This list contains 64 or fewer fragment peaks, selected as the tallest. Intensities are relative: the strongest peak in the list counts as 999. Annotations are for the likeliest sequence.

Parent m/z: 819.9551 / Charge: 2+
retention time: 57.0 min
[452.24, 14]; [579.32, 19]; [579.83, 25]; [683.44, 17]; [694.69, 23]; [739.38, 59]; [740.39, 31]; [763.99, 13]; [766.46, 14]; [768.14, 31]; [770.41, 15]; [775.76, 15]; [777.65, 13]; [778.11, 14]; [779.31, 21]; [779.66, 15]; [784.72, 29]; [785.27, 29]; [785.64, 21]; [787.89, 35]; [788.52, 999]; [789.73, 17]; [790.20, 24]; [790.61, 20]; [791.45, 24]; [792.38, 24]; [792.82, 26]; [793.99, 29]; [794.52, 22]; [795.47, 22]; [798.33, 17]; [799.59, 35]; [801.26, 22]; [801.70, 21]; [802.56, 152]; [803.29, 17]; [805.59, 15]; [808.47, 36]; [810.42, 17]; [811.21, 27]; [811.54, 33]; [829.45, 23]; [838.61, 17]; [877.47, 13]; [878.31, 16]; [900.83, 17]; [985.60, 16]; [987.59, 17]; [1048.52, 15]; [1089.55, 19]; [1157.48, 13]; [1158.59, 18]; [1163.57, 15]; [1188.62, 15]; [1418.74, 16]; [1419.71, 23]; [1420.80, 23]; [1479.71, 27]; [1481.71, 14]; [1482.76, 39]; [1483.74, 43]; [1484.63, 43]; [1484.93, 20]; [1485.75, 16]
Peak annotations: y5 = 829.45, b4 = 739.38, b4 isotope = 740.39
Call: (tmtpro)-M(ox)VTSASSFGK(tmtpro) [good]
Mods: a TMTpro tag on the N-terminus, oxidation on M1 and a TMTpro tag on K10 | Molecular formula: C59[13C]14H121N13[15N]4O22S | Mass error: +0.8 ppm | Explained intensity: 4% | Bonds covered: 2 of 9 | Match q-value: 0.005 | From protein: 5'-nucleotidase (KY5_3801c, A0A291QAT5) | Position in protein: 340-349 | Species: Streptomyces formicae | Precursor neutral mass: 1637.896 Da

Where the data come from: The origin of the sample is Streptomyces formicae. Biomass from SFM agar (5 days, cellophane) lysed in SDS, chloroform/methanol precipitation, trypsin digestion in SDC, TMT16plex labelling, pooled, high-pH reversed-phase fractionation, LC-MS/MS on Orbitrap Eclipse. Sample details: material: whole-cell biomass; medium: SFM agar; time: 5 days growth. Proteolysis: trypsin. Fragment spectra were generated by CID and measured on Orbitrap Eclipse. Low-resolution MS/MS; allow 0.5 m/z on fragment masses.